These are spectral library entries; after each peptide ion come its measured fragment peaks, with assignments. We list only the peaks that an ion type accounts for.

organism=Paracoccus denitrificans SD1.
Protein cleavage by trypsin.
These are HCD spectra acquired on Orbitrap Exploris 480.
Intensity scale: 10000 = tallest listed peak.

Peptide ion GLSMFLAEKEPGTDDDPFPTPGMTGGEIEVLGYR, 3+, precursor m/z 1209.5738
258.146 [462](b3) 395.204 [1052](y3) 508.290 [1017](y4) 518.243 [557](b5-H2O) 536.253 [529](b5) 601.209 [1346](int. PGTDDD) 607.362 [662](y5) 631.325 [327](b6-H2O)
649.337 [438](b6) 720.376 [467](b7) 730.864 [479](y14-H2O²⁺) 736.402 [881](y6) 739.868 [10000](y14²⁺) 790.393 [518](y15²⁺) 790.891 [576](y15²⁺ 13C) 829.912 [657](y16-H2O²⁺)
838.919 [2388](y16²⁺) 849.491 [756](y7) 912.450 [418](y17²⁺) 960.980 [762](y18²⁺) 977.510 [394](b9) 978.531 [566](y8) 1035.557 [725](y9) 1088.536 [596](b10-H2O)
1092.568 [2380](y10) 1106.553 [3774](b10) 1193.617 [2673](y11) 1203.566 [358](p-H2O³⁺) 1261.091 [652](y24²⁺) 1261.589 [1247](y24²⁺ 13C) 1324.657 [570](y12) 1381.677 [1306](y13)
1476.697 [341](b14) 1478.730 [7515](y14) 1579.781 [974](y15) 1591.719 [485](b15) 1658.816 [385](y16-H2O) 1676.835 [4951](y16) 1688.732 [424](b16-H2O) 1706.760 [1941](b16)
1823.904 [328](y17) 1824.908 [420](y17 13C) 1920.960 [889](y18) 1932.892 [538](b18-H2O) 1950.885 [2279](b18) 2148.990 [638](b20)
Match probability: 99%